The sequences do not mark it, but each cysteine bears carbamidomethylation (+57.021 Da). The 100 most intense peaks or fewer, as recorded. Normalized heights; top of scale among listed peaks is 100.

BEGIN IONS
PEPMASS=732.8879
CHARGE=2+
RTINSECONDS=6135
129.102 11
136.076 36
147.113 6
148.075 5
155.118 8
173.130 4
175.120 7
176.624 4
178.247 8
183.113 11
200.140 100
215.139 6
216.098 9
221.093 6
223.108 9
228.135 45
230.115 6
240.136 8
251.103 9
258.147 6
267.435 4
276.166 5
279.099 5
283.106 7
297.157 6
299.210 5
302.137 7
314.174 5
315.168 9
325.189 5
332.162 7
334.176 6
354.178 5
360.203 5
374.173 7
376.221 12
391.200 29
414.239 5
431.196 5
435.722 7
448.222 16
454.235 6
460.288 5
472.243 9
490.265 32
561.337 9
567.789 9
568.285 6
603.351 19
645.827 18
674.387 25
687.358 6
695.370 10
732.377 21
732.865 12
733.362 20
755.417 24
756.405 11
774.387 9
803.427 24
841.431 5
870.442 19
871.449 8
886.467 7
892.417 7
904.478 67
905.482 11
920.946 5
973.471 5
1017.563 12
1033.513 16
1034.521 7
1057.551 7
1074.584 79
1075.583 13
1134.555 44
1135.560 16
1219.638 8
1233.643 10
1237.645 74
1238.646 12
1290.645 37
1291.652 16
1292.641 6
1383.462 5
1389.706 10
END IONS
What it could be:
1. NLYGLTEAINTQK | high
Mods: none
Monoisotopic mass: 1463.7620 Da
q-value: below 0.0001
From protein: P-type domain-containing protein (aagr-2, Q21750)
Organism: Caenorhabditis elegans
Order taken from the database: N1-L2, T11-Q12
Peak identities:
a(2) 200.140
y(10) 1074.584
y(11) 1237.645
y(8) 904.478
b(2) 228.135
imm. Y 136.076
y(4) 490.265
b(3) 391.200
y(6) 674.387
y(7) 803.427
y(5) 603.351
b(4) 448.222
y(10) iso1 1075.583
y(11) iso1 1238.646
y(9) 1017.563
y(3) 376.221
y(8) iso1 905.482
y(1)-H2O 129.102
internal-NT 216.098
y(11)-H2O 1219.638
b(3)-NH3 374.173
internal-TEA 302.137
y(10)-NH3 1057.551
y(8)-H2O 886.467
internal-YG 221.093
y(1) 147.113
y(2)-NH3 258.147
internal-TQ 230.115
internal-LYG 334.176
internal-LT 215.139
b(4)-NH3 431.196
internal-EAI 314.174

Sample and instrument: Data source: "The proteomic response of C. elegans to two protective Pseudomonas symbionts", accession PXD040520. Species sampled: Caenorhabditis elegans. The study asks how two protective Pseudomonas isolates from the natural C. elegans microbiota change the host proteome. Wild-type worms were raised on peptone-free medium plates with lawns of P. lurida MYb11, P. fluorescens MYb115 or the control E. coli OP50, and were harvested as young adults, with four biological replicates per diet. Peptides were generated by digestion with trypsin. The measurements used Orbitrap Fusion Lumos as the mass spectrometer and HCD for fragmentation.